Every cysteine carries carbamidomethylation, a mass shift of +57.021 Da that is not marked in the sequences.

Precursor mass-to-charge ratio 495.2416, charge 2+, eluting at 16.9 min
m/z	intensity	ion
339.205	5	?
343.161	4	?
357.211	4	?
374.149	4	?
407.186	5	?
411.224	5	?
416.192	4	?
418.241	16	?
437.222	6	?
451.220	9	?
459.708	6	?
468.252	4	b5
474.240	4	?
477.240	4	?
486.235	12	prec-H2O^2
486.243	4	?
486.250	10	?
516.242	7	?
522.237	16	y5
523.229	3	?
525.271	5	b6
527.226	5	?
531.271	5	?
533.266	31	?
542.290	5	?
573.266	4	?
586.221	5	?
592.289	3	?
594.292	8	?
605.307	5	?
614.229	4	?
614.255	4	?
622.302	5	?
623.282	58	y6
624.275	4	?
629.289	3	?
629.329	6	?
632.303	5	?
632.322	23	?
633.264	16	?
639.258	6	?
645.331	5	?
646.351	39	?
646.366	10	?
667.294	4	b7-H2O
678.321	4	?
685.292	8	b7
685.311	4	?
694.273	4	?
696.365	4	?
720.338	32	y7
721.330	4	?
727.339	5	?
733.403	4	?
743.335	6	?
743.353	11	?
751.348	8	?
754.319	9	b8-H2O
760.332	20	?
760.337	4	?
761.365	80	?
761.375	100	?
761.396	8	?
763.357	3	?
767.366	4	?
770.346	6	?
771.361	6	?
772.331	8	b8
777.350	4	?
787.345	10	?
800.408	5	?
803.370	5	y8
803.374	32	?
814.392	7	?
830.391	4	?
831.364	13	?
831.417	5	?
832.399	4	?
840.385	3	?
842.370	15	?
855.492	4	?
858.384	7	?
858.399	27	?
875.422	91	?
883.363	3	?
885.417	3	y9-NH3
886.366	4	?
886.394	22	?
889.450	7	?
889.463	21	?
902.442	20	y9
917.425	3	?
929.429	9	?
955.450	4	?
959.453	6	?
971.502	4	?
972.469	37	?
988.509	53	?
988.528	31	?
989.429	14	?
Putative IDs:
* SVT(-h2o)PTGCSAK: probable
Modified residues: dehydration on T3
Elemental formula: C40H68N12O15S
Intensity explained: 15%
Observed mass: 988.469 Da

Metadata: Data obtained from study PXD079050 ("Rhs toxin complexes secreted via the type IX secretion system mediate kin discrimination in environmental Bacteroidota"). This sample is of Chryseobacterium nematophagum origin. The proteins underwent trypsin digestion. The instrument in this experiment was timsTOF HT.